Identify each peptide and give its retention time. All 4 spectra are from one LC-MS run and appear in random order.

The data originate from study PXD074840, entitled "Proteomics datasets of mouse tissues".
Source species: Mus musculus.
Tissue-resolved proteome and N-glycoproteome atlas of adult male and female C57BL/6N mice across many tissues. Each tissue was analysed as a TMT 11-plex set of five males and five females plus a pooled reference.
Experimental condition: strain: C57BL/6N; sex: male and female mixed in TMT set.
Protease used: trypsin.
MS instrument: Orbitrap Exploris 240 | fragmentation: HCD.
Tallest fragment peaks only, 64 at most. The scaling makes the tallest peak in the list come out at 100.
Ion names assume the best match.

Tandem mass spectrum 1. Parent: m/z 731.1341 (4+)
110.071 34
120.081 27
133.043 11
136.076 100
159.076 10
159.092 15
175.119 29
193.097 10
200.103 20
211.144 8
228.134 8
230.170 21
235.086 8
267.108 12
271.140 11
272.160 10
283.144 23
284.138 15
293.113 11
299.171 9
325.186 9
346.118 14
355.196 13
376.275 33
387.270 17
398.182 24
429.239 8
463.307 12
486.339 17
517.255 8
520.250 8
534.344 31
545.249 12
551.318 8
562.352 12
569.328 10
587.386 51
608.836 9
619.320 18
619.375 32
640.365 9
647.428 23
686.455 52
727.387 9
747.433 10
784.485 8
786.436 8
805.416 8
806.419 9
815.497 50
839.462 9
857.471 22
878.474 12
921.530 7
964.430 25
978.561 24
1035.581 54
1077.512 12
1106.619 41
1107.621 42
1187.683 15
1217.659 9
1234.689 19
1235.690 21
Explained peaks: 376.275: y(1), 562.352: y(2), 619.375: y(3), 747.433: y(4), 878.474: y(5), 1187.683: y(8), 267.108: b(2), 520.250: b(5), 619.320: b(6), 964.430: b(9), 1077.512: b(10), 299.171: internal GQI, 346.118: internal C[Carbamidomethyl]GQ, 398.182: internal PWN, 545.249: internal PWNF, 110.071: imm H, 120.081: imm F, 133.043: imm C(cam), 159.092: imm W, 230.170: tag ion
Peptide candidates:
  HEPVGVC[Carbamidomethyl]GQIIPWNFPLVMQGWK[TMT6plex] - high
RT (min): 82.2

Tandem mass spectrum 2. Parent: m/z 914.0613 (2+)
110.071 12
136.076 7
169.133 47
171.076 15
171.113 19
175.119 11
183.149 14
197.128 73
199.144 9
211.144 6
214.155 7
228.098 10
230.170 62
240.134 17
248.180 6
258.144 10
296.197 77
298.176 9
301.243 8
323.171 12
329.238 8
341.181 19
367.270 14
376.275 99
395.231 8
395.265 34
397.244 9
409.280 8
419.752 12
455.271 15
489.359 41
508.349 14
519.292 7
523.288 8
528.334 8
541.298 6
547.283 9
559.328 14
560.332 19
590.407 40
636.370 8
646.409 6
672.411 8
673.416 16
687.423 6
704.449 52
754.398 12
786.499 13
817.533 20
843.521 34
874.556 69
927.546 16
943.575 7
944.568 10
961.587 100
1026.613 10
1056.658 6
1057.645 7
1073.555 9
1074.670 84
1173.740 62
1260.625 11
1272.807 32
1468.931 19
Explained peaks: 376.275: y(1), 489.359: y(2), 590.407: y(3), 704.449: y(4), 817.533: y(5), 874.556: y(6), 961.587: y(7), 1074.670: y(8), 1173.740: y(9), 1272.807: y(10), 1468.931: y(12), 171.113: b(2), 258.144: b(3), 687.423: y(4)-NH3, 943.575: y(7)-H2O, 944.568: y(7)-NH3, 1056.658: y(8)-H2O, 1057.645: y(8)-NH3, 240.134: b(3)-H2O, 341.181: b(4)-H2O, 636.370: b(7)-H2O, 169.133: internal PV-CO, 197.128: internal PV, 199.144: internal VV, 296.197: internal PVV, 298.176: internal TPV, 395.265: internal PVVV, 397.244: internal TPVV, 508.349: internal PVVVL, 230.170: tag ion
Peptide candidates:
  IGSTPVVVLSGLNTIK[TMT6plex] - high
RT (min): 63.3

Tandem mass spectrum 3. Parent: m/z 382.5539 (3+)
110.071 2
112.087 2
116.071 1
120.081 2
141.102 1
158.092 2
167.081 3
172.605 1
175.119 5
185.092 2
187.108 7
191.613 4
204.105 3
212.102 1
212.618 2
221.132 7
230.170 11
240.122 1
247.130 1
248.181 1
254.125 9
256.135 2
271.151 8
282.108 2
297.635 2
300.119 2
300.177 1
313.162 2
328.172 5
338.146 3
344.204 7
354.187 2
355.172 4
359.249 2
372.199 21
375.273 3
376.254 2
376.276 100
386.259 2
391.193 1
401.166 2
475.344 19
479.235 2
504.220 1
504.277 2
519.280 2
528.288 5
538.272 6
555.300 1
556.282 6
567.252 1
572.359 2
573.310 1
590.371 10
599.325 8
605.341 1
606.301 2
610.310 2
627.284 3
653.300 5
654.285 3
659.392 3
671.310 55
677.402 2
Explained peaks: 376.276: y(1), 475.344: y(2), 590.371: y(3), 677.402: y(4), 271.151: b(2), 372.199: b(3), 556.282: b(5), 671.310: b(6), 359.249: y(1)-NH3, 572.359: y(3)-H2O, 659.392: y(4)-H2O, 254.125: b(2)-NH3, 354.187: b(3)-H2O, 355.172: b(3)-NH3, 538.272: b(5)-H2O, 653.300: b(6)-H2O, 654.285: b(6)-NH3, 344.204: a(3), 528.288: a(5), 167.081: internal PS-H2O, 185.092: internal PS, 282.108: internal PSD-H2O, 300.119: internal PSD, 401.166: internal TPSD, 112.087: imm R-NH3, 230.170: tag ion
Peptide candidates:
  NRTPSDVK[TMT6plex] - high
RT (min): 14.1

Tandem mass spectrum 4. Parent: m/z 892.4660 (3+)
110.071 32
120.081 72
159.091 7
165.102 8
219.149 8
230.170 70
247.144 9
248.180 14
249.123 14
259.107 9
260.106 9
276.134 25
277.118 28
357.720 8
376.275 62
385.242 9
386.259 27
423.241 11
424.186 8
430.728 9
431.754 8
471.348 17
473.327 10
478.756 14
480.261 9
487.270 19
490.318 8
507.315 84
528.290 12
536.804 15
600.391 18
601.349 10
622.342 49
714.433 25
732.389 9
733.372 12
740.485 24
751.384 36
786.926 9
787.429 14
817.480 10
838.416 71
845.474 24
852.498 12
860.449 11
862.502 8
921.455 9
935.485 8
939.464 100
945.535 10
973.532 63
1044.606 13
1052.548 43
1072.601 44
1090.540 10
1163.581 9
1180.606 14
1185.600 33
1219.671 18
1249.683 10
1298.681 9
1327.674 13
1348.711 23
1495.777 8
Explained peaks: 376.275: y(1), 507.315: y(2), 622.342: y(3), 751.384: y(4), 838.416: y(5), 939.464: y(6), 1052.548: y(7), 1180.606: y(8), 1327.674: y(9), 471.348: b(2), 600.391: b(3), 714.433: b(4), 357.720: b(4)++, 845.474: b(5), 423.241: b(5)++, 973.532: b(6), 487.270: b(6)++, 1072.601: b(7), 536.804: b(7)++, 1219.671: b(8), 1348.711: b(9), 1495.777: b(10), 733.372: y(4)-H2O, 921.455: y(6)-H2O, 1163.581: y(8)-NH3, 478.756: b(6)-NH3++, 528.290: b(7)-NH3++, 860.449: b(12)-NH3++, 817.480: a(5), 945.535: a(6), 1044.606: a(7), 219.149: internal VF-CO, 247.144: internal VF, 249.123: internal FE-CO, 259.107: internal FE-H2O, 260.106: internal MQ, 276.134: internal FQ, 277.118: internal FE, 424.186: internal FEF, 601.349: internal K[TMT6plex]EN, 732.389: internal K[TMT6plex]ENM, 120.081: imm F, 230.170: tag ion
Peptide candidates:
  IK[TMT6plex]ENMQVFEFQLTSEDMK[TMT6plex] - high
RT (min): 61.3